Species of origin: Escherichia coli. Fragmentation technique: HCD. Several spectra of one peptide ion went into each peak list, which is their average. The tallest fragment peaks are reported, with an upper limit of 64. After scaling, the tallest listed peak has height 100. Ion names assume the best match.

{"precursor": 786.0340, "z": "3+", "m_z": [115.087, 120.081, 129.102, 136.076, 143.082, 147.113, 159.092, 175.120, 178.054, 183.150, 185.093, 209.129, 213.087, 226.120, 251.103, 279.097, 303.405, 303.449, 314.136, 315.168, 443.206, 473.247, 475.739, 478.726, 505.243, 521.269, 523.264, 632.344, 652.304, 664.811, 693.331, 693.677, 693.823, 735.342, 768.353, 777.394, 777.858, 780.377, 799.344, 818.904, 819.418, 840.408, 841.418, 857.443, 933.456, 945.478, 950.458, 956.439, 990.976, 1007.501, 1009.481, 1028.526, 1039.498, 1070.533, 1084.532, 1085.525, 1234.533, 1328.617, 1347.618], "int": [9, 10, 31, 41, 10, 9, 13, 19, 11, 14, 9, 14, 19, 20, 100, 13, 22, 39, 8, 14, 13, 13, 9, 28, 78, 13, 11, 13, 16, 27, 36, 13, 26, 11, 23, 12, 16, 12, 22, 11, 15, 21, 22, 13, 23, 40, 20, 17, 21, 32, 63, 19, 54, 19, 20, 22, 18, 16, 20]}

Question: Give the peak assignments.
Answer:
y(1): 175.12
y(4): 523.26
y(5): 652.30
y(6): 799.34
y(8): 1009.48
y(8)(2+): 505.24
y(14)(2+): 818.90
y(16)(2+): 933.46
y(17)(2+): 990.98
y(18)(2+): 1039.50
y(18)(3+): 693.33
b(2): 279.10
b(11): 1234.53
b(12): 1347.62
y(6)-64: 735.34
y(8)-64: 945.48
y(8)-64(2+): 473.25
y(18)-64(2+): 1007.50
a(2): 251.10
int PD-28: 185.09
int PD: 213.09
int PDT: 314.14
imm Y: 136.08
y(18)(3+) isotope: 693.68
y(14)(2+) isotope: 819.42

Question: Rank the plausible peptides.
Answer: DYPDTQATRDALPLM[+15.9949]ENAYR, 99%